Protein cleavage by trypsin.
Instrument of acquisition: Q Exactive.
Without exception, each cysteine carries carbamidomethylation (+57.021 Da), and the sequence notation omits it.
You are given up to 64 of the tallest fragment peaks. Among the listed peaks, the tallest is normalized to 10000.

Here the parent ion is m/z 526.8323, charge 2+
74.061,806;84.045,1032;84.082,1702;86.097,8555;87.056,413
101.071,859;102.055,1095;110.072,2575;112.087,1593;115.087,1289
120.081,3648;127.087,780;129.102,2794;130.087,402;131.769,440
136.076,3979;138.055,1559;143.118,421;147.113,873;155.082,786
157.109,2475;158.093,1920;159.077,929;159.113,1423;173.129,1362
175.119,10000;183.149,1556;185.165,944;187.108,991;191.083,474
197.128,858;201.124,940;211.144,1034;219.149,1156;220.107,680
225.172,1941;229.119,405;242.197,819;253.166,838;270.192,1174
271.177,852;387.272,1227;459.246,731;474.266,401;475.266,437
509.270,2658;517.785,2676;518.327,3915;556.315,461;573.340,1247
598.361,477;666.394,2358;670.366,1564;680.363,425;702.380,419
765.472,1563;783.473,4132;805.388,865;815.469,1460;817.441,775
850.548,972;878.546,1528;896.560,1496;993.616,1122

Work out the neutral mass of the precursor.
A neutral mass of 1051.650 Da follows from (m/z − 1.00728) × 2.

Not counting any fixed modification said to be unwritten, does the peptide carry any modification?
No modification to report.

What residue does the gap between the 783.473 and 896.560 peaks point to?
The gap is 113.087, which matches leucine or isoleucine (L/I), residue mass 113.084.

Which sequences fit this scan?
RIPIGEVLR [0.99]

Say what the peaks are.
| m/z | ion |
|---|---|
| 84.045 | imm. E-H2O |
| 86.097 | imm. L/I |
| 102.055 | imm. E |
| 112.087 | imm. R-NH3 |
| 157.109 | y1-H2O+ |
| 158.093 | y1-NH3+ |
| 175.119 | y1+ |
| 183.149 | internal IP-CO |
| 201.124 | internal EV-CO |
| 211.144 | internal IP |
| 229.119 | internal EV |
| 242.197 | a2+ |
| 253.166 | b2-NH3+ |
| 270.192 | b2+ |
| 271.177 | y2-NH3+ |
| 387.272 | y3+ |
| 556.315 | y5-NH3+ |
| 573.340 | y5+ |
| 666.394 | b6+ |
| 783.473 | y7+ |
| 850.548 | a8+ |
| 878.546 | b8+ |
| 896.560 | y8+ |

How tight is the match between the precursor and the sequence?
Theoretical m/z = 526.8324, thus error = -0.2 ppm.

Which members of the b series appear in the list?
b2, b6 and b8.